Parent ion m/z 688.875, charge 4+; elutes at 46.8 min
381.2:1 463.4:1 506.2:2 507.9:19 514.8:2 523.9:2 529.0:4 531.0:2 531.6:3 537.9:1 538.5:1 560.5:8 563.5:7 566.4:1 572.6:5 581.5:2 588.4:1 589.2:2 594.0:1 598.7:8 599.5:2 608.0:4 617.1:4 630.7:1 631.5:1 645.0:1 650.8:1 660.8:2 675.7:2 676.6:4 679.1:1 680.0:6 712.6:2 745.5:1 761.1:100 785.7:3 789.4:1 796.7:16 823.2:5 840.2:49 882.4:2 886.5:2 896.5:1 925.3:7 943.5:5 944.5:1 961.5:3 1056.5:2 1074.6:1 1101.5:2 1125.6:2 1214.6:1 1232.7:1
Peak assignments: 531.0 y9++, 712.6 y12++ +YEA, 761.1 y13++ +P, 507.9 y13+++, 796.7 y14++ +A, 840.2 y15++ +S, 560.5 y15+++, 925.3 y17++ +GI, 823.2 y22+++, 961.5 b9, 943.5 b9-H2O, 608.0 b12-H2O++, 944.5 b9-H2O isotope
ID: EGVIKEFTGISAPYEAPKAPELHLR
ID confidence: 0.99
PTMs: none
Elemental formula: C126H198N32O37
Intensity explained: 71%
Cleavages seen: 8 of 24
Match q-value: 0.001
Protein: Adenylyl-sulfate kinase (MET14, Q02196)
Protein positions: 151-175
Order not shown by the fragments: E1-V3, I4-T8, Y14-A16, P17-R25

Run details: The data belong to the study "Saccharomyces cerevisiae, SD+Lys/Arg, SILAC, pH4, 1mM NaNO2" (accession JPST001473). organism=Saccharomyces cerevisiae. Sample conditions: material: whole cells; medium: SD medium pH 4.0 with arginine and lysine; time: 1 h; extract: SDS-PAGE gel slice, trypsin digest; silac mix: light untreated control and heavy 1 mM NaNO2. The digesting enzyme was trypsin. Fragmentation by CID; spectra measured on LTQ Orbitrap. Expect fragment mass errors of up to 0.5 m/z.